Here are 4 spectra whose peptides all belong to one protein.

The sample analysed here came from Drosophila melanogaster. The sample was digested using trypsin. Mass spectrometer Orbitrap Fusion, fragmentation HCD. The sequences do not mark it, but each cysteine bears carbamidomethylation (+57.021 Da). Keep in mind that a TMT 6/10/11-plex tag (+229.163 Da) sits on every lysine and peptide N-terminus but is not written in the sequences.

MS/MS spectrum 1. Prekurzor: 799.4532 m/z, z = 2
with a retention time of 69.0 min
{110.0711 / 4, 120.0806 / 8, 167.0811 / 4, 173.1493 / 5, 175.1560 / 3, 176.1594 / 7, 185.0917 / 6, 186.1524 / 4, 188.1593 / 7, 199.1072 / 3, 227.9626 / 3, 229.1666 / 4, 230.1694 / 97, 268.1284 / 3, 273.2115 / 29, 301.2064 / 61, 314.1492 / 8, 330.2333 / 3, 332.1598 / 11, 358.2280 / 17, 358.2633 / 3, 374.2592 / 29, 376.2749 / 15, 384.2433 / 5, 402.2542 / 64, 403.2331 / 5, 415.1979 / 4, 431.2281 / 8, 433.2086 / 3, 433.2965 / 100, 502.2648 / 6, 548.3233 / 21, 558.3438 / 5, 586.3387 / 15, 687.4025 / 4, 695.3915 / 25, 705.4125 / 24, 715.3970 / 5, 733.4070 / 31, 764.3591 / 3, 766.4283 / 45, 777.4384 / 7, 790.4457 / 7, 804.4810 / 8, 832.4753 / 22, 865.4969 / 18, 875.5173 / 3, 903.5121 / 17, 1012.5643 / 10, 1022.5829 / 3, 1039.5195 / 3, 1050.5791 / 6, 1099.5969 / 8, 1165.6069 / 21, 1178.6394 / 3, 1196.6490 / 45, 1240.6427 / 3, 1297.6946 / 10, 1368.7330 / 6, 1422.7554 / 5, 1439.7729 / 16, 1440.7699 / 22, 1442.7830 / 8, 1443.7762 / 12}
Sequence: ATPSFVAFDGK
Assignment confidence: 0.99
Fragment annotation:
m/z 120.0806: immonium F
m/z 167.0811: PS-H2O internal
m/z 185.0917: PS internal
m/z 199.1072: TP internal
m/z 230.1694: tag ion
m/z 273.2115: a1
m/z 301.2064: b1
m/z 314.1492: PSF-H2O internal
m/z 332.1598: PSF internal
m/z 358.2633: y1-H2O
m/z 374.2592: a2
m/z 376.2749: y1
m/z 384.2433: b2-H2O
m/z 402.2542: b2
m/z 431.2281: PSFV internal
m/z 433.2086: TPSF internal
m/z 433.2965: y2
m/z 502.2648: PSFVA internal
m/z 548.3233: y3
m/z 558.3438: a4
m/z 586.3387: b4
m/z 695.3915: y4
m/z 705.4125: a5
m/z 715.3970: b5-H2O
m/z 733.4070: b5
m/z 766.4283: y5
m/z 790.4457: precursor-H2O 2+
m/z 804.4810: a6
m/z 832.4753: b6
m/z 865.4969: y6
m/z 875.5173: a7
m/z 903.5121: b7
m/z 1012.5643: y7
m/z 1022.5829: a8
m/z 1050.5791: b8
m/z 1099.5969: y8
m/z 1165.6069: b9
m/z 1178.6394: y9-H2O
m/z 1196.6490: y9
m/z 1297.6946: y10

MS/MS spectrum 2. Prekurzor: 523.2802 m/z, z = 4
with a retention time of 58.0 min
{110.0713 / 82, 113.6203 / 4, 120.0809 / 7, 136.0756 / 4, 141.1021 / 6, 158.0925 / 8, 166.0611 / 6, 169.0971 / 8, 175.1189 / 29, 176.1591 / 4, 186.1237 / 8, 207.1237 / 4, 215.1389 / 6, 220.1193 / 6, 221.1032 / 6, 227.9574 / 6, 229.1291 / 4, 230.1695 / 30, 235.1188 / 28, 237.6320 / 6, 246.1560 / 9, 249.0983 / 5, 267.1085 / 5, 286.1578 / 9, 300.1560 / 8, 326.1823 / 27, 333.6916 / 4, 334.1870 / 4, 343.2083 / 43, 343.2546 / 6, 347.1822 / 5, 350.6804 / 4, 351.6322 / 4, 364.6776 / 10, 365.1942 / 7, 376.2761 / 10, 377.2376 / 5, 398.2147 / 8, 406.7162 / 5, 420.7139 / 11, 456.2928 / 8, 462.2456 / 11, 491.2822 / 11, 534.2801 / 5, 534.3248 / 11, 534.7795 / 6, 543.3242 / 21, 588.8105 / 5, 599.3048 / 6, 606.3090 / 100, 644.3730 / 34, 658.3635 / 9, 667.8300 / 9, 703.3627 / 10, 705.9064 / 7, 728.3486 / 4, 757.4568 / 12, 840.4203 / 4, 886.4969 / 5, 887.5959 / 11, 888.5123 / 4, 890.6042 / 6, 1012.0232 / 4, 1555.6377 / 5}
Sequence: FNDPHVQHELTSIPAR
Assignment confidence: 0.99
Fragment annotation:
m/z 110.0713: immonium H
m/z 120.0809: immonium F
m/z 141.1021: PA-CO internal
m/z 158.0925: y1-NH3
m/z 169.0971: PA internal
m/z 175.1189: y1
m/z 207.1237: PH-CO internal
m/z 215.1389: LT internal
m/z 229.1291: y2-NH3
m/z 230.1695: tag ion
m/z 235.1188: PH internal
m/z 246.1560: y2
m/z 249.0983: HE-H2O internal
m/z 267.1085: HE internal
m/z 326.1823: y3-NH3
m/z 334.1870: PHV internal
m/z 343.2083: y3
m/z 365.1942: HVQ internal
m/z 377.2376: b1
m/z 420.7139: b5 2+
m/z 456.2928: y4
m/z 462.2456: PHVQ internal
m/z 491.2822: b2
m/z 534.2801: b7 2+
m/z 534.7795: b7 2+ iso1
m/z 543.3242: y5
m/z 599.3048: PHVQH internal
m/z 606.3090: b3
m/z 644.3730: y6
m/z 703.3627: b4
m/z 728.3486: PHVQHE internal
m/z 757.4568: y7
m/z 840.4203: b5
m/z 886.4969: y8

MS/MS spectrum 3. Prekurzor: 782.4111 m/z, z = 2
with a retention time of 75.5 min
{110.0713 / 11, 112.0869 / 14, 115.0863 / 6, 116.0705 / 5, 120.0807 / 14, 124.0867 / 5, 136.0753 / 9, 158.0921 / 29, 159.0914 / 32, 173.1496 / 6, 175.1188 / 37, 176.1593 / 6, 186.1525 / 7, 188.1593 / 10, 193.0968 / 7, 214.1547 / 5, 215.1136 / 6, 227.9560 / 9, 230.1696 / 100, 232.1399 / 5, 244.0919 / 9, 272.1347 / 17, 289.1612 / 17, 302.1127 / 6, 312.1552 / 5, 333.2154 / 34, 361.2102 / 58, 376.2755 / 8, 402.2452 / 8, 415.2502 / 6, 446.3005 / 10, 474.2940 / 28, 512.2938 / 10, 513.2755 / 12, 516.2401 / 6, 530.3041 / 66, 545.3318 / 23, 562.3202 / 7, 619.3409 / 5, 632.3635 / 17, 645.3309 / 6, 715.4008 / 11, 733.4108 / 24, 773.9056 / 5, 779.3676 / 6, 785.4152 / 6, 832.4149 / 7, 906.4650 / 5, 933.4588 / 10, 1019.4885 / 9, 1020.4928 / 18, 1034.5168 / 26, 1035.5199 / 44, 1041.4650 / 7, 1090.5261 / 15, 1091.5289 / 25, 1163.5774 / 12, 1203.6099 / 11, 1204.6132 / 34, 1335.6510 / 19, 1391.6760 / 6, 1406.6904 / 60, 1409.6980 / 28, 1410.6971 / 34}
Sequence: MLASTWDQIGGR
Assignment confidence: 0.99
Fragment annotation:
m/z 112.0869: immonium R-NH3
m/z 158.0921: y1-NH3
m/z 159.0914: immonium W
m/z 175.1188: y1
m/z 215.1136: y2-NH3
m/z 230.1696: tag ion
m/z 232.1399: y2
m/z 244.0919: DQ internal
m/z 272.1347: y3-NH3
m/z 289.1612: y3
m/z 302.1127: WD internal
m/z 333.2154: a1
m/z 361.2102: b1
m/z 402.2452: y4
m/z 446.3005: a2
m/z 474.2940: b2
m/z 513.2755: y5-NH3
m/z 530.3041: y5
m/z 545.3318: b3
m/z 632.3635: b4
m/z 645.3309: y6
m/z 715.4008: b5-H2O
m/z 733.4108: b5
m/z 1019.4885: y9
m/z 1034.5168: b7
m/z 1090.5261: y10
m/z 1203.6099: y11

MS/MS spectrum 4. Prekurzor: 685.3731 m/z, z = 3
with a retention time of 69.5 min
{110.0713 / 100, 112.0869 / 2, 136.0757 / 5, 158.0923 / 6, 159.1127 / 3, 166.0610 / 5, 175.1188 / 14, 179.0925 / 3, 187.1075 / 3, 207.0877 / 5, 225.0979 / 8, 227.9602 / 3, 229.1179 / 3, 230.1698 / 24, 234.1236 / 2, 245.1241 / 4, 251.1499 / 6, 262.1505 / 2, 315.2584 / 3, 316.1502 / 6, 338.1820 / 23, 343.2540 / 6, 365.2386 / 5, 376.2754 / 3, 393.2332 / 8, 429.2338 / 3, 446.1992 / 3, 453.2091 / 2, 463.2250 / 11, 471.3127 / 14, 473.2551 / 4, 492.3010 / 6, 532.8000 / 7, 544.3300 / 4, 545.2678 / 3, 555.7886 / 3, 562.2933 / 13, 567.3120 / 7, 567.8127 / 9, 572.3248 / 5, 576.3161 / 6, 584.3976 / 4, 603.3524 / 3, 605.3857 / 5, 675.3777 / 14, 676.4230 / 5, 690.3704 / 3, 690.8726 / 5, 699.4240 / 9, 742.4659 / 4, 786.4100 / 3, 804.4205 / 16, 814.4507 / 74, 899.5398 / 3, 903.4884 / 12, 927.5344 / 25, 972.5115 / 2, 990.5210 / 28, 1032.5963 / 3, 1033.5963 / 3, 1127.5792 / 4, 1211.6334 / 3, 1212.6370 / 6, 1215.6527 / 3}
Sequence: LQLDDIHSVEIVGGSSR
Assignment confidence: 0.99
Fragment annotation:
m/z 110.0713: immonium H
m/z 112.0869: immonium R-NH3
m/z 158.0923: y1-NH3
m/z 159.1127: SV-CO internal
m/z 175.1188: y1
m/z 187.1075: SV internal
m/z 207.0877: HS-H2O internal
m/z 225.0979: HS internal
m/z 229.1179: LD internal
m/z 230.1698: tag ion
m/z 245.1241: y2-NH3
m/z 251.1499: IH internal
m/z 262.1505: y2
m/z 315.2584: a1
m/z 316.1502: SVE internal
m/z 338.1820: IHS internal
m/z 343.2540: b1
m/z 429.2338: SVEI internal
m/z 446.1992: y5-NH3
m/z 453.2091: DIHS internal
m/z 463.2250: y5
m/z 471.3127: b2
m/z 532.8000: b7 2+
m/z 545.2678: y6-NH3
m/z 562.2933: y6
m/z 567.3120: b8-H2O 2+
m/z 567.8127: b8-H2O 2+ iso1
m/z 576.3161: b8 2+
m/z 584.3976: b3
m/z 675.3777: y7
m/z 690.3704: b10 2+
m/z 690.8726: b10 2+ iso1
m/z 699.4240: b4
m/z 786.4100: y8-H2O
m/z 804.4205: y8
m/z 814.4507: b5
m/z 899.5398: a6
m/z 903.4884: y9
m/z 927.5344: b6
m/z 972.5115: y10-H2O
m/z 990.5210: y10
m/z 1127.5792: y11

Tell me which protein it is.
Hsc70Cb, isoform G (Hsp110, M9MSL3).

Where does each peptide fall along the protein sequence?
ATPSFVAFDGK (34-44), FNDPHVQHELTSIPAR (75-90), MLASTWDQIGGR (220-231), LQLDDIHSVEIVGGSSR (327-343).

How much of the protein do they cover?
A total of 56 of 836 residues (7%).